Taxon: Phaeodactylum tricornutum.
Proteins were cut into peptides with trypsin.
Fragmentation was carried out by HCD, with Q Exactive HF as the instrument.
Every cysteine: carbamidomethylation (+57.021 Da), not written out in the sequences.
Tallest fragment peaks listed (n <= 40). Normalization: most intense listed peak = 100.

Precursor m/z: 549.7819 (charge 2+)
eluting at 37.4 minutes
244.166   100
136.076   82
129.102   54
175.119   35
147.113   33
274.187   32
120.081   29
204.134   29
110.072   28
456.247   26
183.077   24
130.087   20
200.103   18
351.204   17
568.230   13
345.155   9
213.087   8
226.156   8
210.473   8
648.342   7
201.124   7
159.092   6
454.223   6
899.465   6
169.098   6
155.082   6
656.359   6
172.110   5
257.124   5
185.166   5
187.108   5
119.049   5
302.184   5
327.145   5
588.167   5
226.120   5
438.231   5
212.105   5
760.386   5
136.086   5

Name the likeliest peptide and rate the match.
AQGWTVPDPK 0.99

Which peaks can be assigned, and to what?
129.102 y1-H2O+; 130.087 y1-NH3+; 147.113 y1+; 159.092 imm. W; 172.110 a2+; 183.077 b2-NH3+; 200.103 b2+; 226.156 y2-H2O+; 244.166 y2+; 257.124 b3+; 327.145 internal GWT-H2O; 345.155 internal GWT; 438.231 y4-H2O+; 456.247 y4+; 656.359 y6+; 899.465 y8+